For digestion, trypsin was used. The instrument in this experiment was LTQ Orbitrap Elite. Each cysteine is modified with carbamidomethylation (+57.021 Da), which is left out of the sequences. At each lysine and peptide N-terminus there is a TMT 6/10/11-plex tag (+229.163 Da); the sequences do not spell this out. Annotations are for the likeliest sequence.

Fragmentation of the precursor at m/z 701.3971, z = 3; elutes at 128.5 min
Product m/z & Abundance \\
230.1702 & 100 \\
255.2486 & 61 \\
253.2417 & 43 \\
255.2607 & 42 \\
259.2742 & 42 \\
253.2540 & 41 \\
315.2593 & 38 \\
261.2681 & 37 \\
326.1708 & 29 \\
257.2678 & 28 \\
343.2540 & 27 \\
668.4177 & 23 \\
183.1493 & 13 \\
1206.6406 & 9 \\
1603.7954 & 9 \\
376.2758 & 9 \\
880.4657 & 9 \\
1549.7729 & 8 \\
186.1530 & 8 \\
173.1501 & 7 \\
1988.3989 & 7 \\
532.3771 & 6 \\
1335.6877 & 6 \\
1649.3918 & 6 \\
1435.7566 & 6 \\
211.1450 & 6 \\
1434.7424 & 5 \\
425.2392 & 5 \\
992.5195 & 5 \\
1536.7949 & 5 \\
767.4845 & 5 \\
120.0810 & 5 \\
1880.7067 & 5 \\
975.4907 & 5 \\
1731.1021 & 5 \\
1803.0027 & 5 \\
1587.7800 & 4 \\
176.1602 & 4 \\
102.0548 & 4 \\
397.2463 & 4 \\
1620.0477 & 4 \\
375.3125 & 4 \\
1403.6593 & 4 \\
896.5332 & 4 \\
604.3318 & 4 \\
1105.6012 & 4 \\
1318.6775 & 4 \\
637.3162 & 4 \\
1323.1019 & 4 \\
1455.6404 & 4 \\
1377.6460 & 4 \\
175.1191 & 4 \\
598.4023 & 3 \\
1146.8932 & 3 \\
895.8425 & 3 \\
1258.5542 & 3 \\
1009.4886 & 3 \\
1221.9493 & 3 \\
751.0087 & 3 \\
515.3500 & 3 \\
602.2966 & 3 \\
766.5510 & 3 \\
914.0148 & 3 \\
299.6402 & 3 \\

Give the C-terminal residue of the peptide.
Lysine (K)

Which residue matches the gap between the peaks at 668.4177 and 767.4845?
Between the peaks lies a gap of 99.0668, matching valine (V), for which the residue mass is 99.0684.

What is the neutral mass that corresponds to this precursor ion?
2101.169 Da, where the mass equals 3 times (m/z − 1.00728).

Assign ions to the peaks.
y1 +K 376.2758, y2 +R 532.3771, y6 992.5195, y7 +L 1105.6012, y8 +T 1206.6406, y9 +E 1335.6877, y10 +V 1434.7424, y11 +D 1549.7729, y13^2 +PL 880.4657, b1 +L 343.2540, b4 +PLD 668.4177, b5 +V 767.4845, b6 +E 896.5332, y2-NH3 515.3500, y6-NH3 975.4907, y9-NH3 1318.6775, a1 315.2593, int. PLD 326.1708, int. PLDV 425.2392, imm(E) 102.0548, whole tag 230.1702, y10+i 1435.7566

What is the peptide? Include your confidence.
LPLDVETLSEEDRK (confidence 0.99)

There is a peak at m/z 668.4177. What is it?
At m/z 668.4177: b4, corresponding to the first 4 residues (LPLD), charge 1+.